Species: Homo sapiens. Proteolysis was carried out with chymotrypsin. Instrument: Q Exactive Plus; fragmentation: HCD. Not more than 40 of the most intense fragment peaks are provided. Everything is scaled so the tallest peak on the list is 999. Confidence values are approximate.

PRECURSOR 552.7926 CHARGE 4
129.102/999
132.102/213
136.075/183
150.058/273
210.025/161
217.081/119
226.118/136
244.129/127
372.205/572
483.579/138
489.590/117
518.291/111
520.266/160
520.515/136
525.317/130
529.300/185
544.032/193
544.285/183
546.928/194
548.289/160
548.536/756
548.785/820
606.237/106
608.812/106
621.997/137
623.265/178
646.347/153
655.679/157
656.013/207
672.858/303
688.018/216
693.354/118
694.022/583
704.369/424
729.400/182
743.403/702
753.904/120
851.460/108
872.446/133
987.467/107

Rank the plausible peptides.
KDTYN(deam)KLKTKDEPQRETL
Match confidence: 0.95

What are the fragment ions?
132.102 y1+; 136.075 immonium Y; 217.081 internal-DT; 226.118 b2-H2O+; 244.129 b2+; 372.205 y6++; 518.291 y4+; 529.300 y13+++; 548.289 p-H2O++++; 548.536 p-NH3++++; 548.785 p-NH3++++ iso1; 606.237 b5-NH3+; 608.812 y10++; 621.997 y15+++; 623.265 b5+; 646.347 y5+; 655.679 y16+++; 656.013 y16+++ iso1; 672.858 y11++; 694.022 y17+++; 729.400 y12++; 743.403 y6+; 872.446 y7+; 987.467 y8+

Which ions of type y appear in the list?
y1, y4, y5, y6, y7, y8, y10, y11, y12, y13, y15, y16 and y17.

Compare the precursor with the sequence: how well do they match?
Calculation gives m/z 552.7931, hence an error of -0.9 ppm.

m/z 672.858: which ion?
m/z 672.858 is assigned as y11++, that is, the last 11 residues (KTKDEPQRETL), charge 2+.